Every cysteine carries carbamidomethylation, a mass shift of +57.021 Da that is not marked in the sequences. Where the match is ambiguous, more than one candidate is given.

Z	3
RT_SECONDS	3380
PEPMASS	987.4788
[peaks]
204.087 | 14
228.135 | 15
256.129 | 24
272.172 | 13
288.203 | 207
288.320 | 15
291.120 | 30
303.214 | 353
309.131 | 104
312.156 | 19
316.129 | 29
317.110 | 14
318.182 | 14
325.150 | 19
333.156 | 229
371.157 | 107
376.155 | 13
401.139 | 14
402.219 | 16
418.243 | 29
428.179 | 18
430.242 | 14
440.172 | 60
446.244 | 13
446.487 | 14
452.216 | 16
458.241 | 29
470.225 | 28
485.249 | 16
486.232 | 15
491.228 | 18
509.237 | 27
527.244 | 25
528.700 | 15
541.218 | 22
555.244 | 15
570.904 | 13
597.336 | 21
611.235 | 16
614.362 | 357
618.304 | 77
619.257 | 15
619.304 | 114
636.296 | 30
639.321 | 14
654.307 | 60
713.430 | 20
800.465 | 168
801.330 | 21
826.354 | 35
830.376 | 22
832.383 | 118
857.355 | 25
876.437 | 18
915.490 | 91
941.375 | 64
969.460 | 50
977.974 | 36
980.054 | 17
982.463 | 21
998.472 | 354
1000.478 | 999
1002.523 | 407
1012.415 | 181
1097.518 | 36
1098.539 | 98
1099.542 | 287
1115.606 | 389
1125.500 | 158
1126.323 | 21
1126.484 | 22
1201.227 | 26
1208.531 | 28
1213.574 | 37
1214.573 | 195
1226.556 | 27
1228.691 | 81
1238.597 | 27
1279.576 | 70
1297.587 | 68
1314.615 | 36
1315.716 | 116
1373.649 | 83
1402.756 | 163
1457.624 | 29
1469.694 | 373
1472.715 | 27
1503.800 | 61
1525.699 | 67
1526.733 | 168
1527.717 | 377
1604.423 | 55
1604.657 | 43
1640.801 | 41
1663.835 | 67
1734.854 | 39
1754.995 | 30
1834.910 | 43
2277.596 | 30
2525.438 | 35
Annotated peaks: 303.214 is y2, 418.243 is y3, 614.362 is y5, 713.430 is y6, 800.465 is y7, 915.490 is y8, 1002.523 is y9, 1115.606 is y10, 1228.691 is y11, 1315.716 is y12, 1402.756 is y13, 1503.800 is y14, 1663.835 is y15, 1734.854 is y16, 309.131 is b3, 440.172 is b4, 541.218 is b5, 654.307 is b6, 826.354 is b8, 941.375 is b9, 1012.415 is b10, 1125.500 is b11, 1226.556 is b12, 1297.587 is b13, 1457.624 is b14, 597.336 is y5-NH3, 291.120 is b3-H2O, 636.296 is b6-H2O, 1208.531 is b12-H2O, 1279.576 is b13-H2O, 312.156 is internal PVD
Plausible peptides:
1. NGHMTLGDDALTACTSSIISDSVPVDKR (confidence 0.99)
PTMs: only the fixed ones
Formula: C121H202N36O46S2
Calculated monoisotopic mass: 2959.4015 Da
Error: +4.4 ppm
Matched intensity: 40%
Backbone bonds with an ion: 22 of 27
Protein: LLGL domain-containing protein (A0A5K4FD99)
Residues: 167-194
Observed mass: 2959.415 Da
Order not fixed by the main ion series: N1-H3, G7-D8, P24-V25, K27-R28

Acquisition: Species of origin: Schistosoma mansoni. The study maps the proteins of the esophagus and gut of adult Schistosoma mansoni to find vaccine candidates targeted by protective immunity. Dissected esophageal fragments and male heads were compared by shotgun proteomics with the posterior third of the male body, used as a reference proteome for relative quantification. Experimental condition: material: esophageal fragment; time: adult, 45 days after mouse infection. Enzymatic digestion was performed using trypsin.